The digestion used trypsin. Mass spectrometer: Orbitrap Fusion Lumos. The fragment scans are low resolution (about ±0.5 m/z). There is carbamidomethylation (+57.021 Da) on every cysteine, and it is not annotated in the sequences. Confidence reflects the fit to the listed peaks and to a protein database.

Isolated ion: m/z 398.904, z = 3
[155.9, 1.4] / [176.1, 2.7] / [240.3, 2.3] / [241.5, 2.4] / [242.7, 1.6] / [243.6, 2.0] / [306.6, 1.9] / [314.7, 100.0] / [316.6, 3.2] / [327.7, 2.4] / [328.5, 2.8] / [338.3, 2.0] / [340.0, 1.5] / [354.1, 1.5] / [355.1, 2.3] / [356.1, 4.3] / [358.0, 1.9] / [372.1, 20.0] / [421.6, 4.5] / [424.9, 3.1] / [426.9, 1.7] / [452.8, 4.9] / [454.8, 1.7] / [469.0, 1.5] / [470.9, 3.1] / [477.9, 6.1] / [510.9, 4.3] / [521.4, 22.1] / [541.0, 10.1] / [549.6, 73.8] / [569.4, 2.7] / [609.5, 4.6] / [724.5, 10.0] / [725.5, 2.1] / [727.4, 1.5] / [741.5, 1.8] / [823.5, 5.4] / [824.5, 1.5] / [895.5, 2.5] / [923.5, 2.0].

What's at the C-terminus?
K = lysine.

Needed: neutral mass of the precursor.
From (m/z − 1.00728) × 3 we get 1193.690 Da.

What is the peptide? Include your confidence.
#1 LSGIRTTRYK (90%)

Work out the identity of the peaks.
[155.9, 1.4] [?] / [176.1, 2.7] [?] / [240.3, 2.3] [?] / [241.5, 2.4] [?] / [242.7, 1.6] [?] / [243.6, 2.0] [?] / [306.6, 1.9] [?] / [314.7, 100.0] [b6^2+] / [316.6, 3.2] [?] / [327.7, 2.4] [?] / [328.5, 2.8] [?] / [338.3, 2.0] [?] / [340.0, 1.5] [?] / [354.1, 1.5] [?] / [355.1, 2.3] [?] / [356.1, 4.3] [?] / [358.0, 1.9] [?] / [372.1, 20.0] [?] / [421.6, 4.5] [?] / [424.9, 3.1] [?] / [426.9, 1.7] [?] / [452.8, 4.9] [?] / [454.8, 1.7] [?] / [469.0, 1.5] [?] / [470.9, 3.1] [?] / [477.9, 6.1] [?] / [510.9, 4.3] [?] / [521.4, 22.1] [?] / [541.0, 10.1] [y9^2+] / [549.6, 73.8] [?] / [569.4, 2.7] [?] / [609.5, 4.6] [?] / [724.5, 10.0] [?] / [725.5, 2.1] [?] / [727.4, 1.5] [?] / [741.5, 1.8] [?] / [823.5, 5.4] [?] / [824.5, 1.5] [?] / [895.5, 2.5] [?] / [923.5, 2.0] [?].

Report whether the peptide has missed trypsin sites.
The enzyme failed to cut after R5 and R8, giving a count of 2.

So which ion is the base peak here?
That's b6^2+ at m/z 314.7, in other words the first 6 residues (LSGIRT), charge 2+.

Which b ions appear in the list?
b6.